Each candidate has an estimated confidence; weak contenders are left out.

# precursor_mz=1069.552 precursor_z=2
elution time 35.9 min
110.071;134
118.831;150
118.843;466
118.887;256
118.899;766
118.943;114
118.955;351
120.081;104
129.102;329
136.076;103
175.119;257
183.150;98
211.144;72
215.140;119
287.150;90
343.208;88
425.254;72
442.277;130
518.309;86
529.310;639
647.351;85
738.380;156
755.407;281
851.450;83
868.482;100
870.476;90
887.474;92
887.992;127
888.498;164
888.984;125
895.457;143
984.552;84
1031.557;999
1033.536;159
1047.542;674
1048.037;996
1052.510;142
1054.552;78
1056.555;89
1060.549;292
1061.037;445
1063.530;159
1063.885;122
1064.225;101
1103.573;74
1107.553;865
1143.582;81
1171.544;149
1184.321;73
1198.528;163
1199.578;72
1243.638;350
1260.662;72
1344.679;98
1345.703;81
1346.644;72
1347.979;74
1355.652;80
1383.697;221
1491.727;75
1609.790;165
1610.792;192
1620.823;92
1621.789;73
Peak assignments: {"1031.56": "y9", "1107.55": "b9", "529.31": "y5", "1061.04": "parent-NH3++", "1243.64": "y11", "1060.55": "parent-H2O++", "755.41": "y7", "175.12": "y1", "1383.70": "b11", "1610.79": "b13 13C", "1609.79": "b13", "738.38": "y7-NH3", "895.46": "b7", "442.28": "y4", "215.14": "b2", "120.08": "imm(F)", "136.08": "imm(Y)", "868.48": "y8", "1344.68": "y12", "183.15": "int LP-CO", "518.31": "b4", "647.35": "b5", "851.45": "y8-NH3", "1491.73": "y13", "425.25": "y4-NH3", "211.14": "int LP"}
Ranking:
1. TIFREFTPDYLPESPIGR 0.99
Monoisotopic mass: 2137.0844 Da
Intensity explained: 47%
Backbone bonds with an ion: 11 of 17
Protein match: oxoglutarate dehydrogenase (succinyl-transferring) (Amuc_1693, B2UM67)
Residues: 260-277
Order not shown by the fragments: T1-I2, F3-R4, P8-D9, P12-E13, P15-G17

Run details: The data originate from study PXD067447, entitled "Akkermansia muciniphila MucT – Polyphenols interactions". The sample comes from Akkermansia muciniphila ATCC BAA-835. For digestion, trypsin was used. Tandem mass spectra were obtained on Orbitrap Exploris 480 by means of HCD fragmentation.